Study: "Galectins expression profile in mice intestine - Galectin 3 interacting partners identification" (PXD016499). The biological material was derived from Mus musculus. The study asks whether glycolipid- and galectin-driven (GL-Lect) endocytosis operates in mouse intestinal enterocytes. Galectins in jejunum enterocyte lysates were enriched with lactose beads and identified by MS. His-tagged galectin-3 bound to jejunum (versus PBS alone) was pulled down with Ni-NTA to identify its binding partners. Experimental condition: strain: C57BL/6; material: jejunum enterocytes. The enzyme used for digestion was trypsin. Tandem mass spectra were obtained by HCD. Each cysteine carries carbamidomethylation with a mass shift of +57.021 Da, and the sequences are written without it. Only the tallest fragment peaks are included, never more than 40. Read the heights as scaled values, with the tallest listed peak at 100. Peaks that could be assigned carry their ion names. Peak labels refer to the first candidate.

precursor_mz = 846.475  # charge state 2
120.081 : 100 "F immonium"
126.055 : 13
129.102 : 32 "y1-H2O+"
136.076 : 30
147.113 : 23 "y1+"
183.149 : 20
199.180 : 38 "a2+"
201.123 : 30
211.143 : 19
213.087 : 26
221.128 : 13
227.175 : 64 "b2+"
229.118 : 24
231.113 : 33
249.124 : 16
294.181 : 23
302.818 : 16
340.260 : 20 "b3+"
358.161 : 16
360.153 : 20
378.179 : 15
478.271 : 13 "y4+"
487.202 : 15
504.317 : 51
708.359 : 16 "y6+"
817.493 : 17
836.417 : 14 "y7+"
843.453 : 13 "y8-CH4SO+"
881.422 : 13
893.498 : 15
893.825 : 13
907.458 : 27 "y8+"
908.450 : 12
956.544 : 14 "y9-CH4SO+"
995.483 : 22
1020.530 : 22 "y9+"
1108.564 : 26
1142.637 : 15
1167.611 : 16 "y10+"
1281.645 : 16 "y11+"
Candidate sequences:
  ILLANFLAQTEALM(+15.99)K	99%
Modifications: oxidation on M14
Formula: C77H130N18O22S
Theoretical neutral mass: 1690.9328 Da
Cleavages seen: 10 of 14
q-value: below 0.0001
Neutral mass: 1690.935 Da
Residues whose order the peaks leave open: T10-E11, A12-M14
Looks chimeric with: DLEEVLNSELSGNFK, charge 2, m/z 847.42; its peaks: b2+ 229.118, y2+ 294.181, b3+ 358.161, b4+ 487.202, y9+ 995.483, y10+ 1108.564